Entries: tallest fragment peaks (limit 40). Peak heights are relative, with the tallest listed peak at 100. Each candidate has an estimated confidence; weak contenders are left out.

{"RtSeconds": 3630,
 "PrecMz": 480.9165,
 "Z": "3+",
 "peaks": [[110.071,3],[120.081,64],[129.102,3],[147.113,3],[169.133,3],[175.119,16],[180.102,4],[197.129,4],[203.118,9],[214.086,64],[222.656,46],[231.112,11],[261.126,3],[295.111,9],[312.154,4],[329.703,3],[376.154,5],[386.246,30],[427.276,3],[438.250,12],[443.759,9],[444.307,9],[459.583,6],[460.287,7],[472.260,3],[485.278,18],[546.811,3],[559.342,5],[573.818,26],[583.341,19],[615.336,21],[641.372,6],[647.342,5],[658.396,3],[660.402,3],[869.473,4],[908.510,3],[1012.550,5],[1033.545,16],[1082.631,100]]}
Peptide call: FM[+15.9949]LM[+15.9949]DIVDLRR (confident)
Modified residues: oxidation on M2 and oxidation on M4
Monoisotopic mass: 1439.7265 Da
Mass error: +0.8 ppm
Bonds covered: 8 of 10
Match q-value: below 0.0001
Source protein: MIF4G domain-containing protein (SMACR_02142, A0A8S8ZRA9)
Organism: Sordaria macrospora
Precursor neutral mass: 1439.728 Da
Order not fixed by the main ion series: V7-D8, L9-R10
Marked peaks:
imm(F) 120.08
y1 175.12
y3^2+ 222.66
b2-CH4SO 231.11
int M[+15.9949]L 261.13
b2 295.11
y5^2+ 329.70
int LM[+15.9949]D 376.15
y6^2+ 386.25
y3-NH3 427.28
y7^2+ 443.76
y3 444.31
parent-CH4SO^3+ 459.58
y9^2+ 573.82
y10-CH4SO^2+ 615.34
y5-NH3 641.37
y10^2+ 647.34
y5 658.40
y8 1033.55
y9-CH4SO 1082.63

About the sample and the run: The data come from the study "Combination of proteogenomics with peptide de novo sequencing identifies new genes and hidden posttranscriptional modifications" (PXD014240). The sample derives from Sordaria macrospora. Conditions of this sample: strain: R19027 (wild type); genotype: wild type; genome: PRJNA391581; material: mycelium; time: 7 days; medium: BMM liquid medium; method: trypsin digestion, pH 8. The digesting enzyme was trypsin.